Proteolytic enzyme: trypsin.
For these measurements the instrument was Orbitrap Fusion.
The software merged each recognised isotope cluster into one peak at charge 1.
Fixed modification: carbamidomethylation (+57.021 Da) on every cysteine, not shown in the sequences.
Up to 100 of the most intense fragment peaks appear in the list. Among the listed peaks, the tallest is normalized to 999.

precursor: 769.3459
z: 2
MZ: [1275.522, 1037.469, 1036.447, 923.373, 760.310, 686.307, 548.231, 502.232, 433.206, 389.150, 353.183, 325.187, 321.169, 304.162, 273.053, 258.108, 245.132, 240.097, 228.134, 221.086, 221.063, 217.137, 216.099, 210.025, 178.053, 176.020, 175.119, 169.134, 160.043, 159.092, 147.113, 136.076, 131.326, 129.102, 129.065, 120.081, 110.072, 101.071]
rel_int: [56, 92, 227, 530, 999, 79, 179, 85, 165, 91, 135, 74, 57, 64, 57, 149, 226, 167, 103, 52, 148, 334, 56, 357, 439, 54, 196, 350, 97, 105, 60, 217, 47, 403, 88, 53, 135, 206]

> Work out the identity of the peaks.
175.119 y1, 304.162 y2, 433.206 y3, 548.231 y4, 760.310 y6, 923.373 y7, 245.132 b2, 502.232 b4, 217.137 a2, 240.097 int(EQ-H2O), 258.108 int(EQ), 389.150 int(MEQ), 101.071 immonium Q, 136.076 immonium Y

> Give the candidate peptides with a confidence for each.
LMEQLYPDDEER
ID confidence: 99%

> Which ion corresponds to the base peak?
The ion at m/z 760.310 is y6, corresponding to the last 6 residues (PDDEER), charge 1+.